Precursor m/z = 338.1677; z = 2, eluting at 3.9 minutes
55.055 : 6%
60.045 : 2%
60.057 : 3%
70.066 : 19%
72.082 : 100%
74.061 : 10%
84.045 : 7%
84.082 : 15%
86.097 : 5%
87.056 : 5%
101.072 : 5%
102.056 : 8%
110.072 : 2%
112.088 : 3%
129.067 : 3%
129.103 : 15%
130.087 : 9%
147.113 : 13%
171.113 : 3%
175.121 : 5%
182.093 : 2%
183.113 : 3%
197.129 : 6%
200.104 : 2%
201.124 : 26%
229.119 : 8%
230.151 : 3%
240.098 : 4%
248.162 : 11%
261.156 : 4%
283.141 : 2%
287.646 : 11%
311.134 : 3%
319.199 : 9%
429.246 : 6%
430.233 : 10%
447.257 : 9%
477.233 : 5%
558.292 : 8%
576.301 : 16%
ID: TPSEGGK
Est. probability: 0.99
Modifications: none
Chemical formula: C27H46N8O12
Calculated mass: 674.3235 Da
Cleavages seen: 4 of 6
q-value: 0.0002
From protein: Peroxisomal multifunctional enzyme type 2 (HSD17B4, P51659)
Protein positions: 615-621
Species: Homo sapiens
Order taken from the database: S3-E4
Fragment ions:
55.055 : 6% "?"
60.045 : 2% "imm. S"
60.057 : 3% "?"
70.066 : 19% "imm. P"
72.082 : 100% "?"
74.061 : 10% "a1"
84.045 : 7% "imm. E-H2O"
84.082 : 15% "imm. K-NH3"
86.097 : 5% "?"
87.056 : 5% "?"
101.072 : 5% "?"
102.056 : 8% "imm. E"
110.072 : 2% "?"
112.088 : 3% "?"
129.067 : 3% "?"
129.103 : 15% "y1-H2O"
130.087 : 9% "y1-NH3"
147.113 : 13% "y1"
171.113 : 3% "a2"
175.121 : 5% "?"
182.093 : 2% "?"
183.113 : 3% "?"
197.129 : 6% "?"
200.104 : 2% "?"
201.124 : 26% "?"
229.119 : 8% "?"
230.151 : 3% "?"
240.098 : 4% "?"
248.162 : 11% "?"
261.156 : 4% "y3"
283.141 : 2% "?"
287.646 : 11% "y6++"
311.134 : 3% "?"
319.199 : 9% "?"
429.246 : 6% "?"
430.233 : 10% "?"
447.257 : 9% "?"
477.233 : 5% "y5"
558.292 : 8% "?"
576.301 : 16% "?"

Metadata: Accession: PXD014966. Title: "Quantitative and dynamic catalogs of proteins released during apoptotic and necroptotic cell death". Species sampled: Homo sapiens. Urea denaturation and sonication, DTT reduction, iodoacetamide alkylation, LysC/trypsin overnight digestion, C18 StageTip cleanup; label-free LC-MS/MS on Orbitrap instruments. Conditions of this sample: time: 7 h; method: label-free. Protease for the digest: trypsin. How were the ions fragmented? By HCD.